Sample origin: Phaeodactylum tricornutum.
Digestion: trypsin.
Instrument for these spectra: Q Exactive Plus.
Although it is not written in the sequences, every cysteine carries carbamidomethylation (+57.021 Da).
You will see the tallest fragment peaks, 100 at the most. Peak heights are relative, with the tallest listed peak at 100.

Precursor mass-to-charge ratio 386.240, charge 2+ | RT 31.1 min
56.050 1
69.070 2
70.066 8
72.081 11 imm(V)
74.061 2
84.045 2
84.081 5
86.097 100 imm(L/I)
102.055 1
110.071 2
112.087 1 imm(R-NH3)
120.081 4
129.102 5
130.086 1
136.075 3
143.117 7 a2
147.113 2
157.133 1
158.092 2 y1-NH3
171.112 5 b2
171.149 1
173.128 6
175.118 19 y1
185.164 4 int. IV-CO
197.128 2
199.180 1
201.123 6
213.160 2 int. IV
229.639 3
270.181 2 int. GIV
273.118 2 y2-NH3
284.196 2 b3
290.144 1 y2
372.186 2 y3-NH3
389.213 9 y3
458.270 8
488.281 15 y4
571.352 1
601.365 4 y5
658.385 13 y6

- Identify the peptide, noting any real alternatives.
  LGIVVDR
ID confidence: secure
Other possibilities: -